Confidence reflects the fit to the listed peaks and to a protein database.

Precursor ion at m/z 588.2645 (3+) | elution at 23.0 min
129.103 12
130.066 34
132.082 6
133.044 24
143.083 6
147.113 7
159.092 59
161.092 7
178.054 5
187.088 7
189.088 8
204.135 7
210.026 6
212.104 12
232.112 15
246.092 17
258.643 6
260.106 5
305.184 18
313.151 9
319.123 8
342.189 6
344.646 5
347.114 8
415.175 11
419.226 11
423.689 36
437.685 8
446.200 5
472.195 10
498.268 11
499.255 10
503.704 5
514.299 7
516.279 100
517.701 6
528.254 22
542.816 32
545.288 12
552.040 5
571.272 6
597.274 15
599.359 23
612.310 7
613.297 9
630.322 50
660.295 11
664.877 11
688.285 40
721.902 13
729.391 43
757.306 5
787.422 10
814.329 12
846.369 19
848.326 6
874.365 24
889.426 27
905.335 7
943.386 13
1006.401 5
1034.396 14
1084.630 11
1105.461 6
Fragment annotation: y1 147.113; y2 204.135; y3 305.184; y4 419.226; y5 516.279; y5++ 258.643; y6 630.322; y7 729.391; y8 889.426; b3 342.189; b5 528.254; b6 688.285; b6++ 344.646; b7 874.365; b7++ 437.685; b8 1034.396; b8++ 517.701; y1-H2O 129.103; y5-H2O 498.268; y5-NH3 499.255; y6-H2O 612.310; y6-NH3 613.297; a6 660.295; a7 846.369; a8 1006.401; internal-NP 212.104; internal-C(+57.02)V-CO 232.112; internal-C(+57.02)V 260.106; internal-PNT 313.151; Imm-C(cam) 133.044; Imm-W 159.092
Likeliest peptide: GQRGEC(+57.02)WC(+57.02)VNPNTGK, probability 0.99
Mods: carbamidomethylation on C6 and carbamidomethylation on C8 | Error: +2.4 ppm | Bond coverage: 11 of 14 | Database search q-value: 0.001 | Protein's organism: Homo sapiens | Cleavage: one end was not made by the enzyme | Residues whose order the peaks leave open: G1-R3, G4-E5

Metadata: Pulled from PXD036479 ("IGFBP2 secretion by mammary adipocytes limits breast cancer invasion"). Organism(s): Homo sapiens. Conditions of this sample: material: conditioned medium; extract: GFP-trap immunoprecipitation after DTBP cross-linking. The enzyme used for digestion was trypsin. Which instrument and fragmentation? Q Exactive HF and HCD.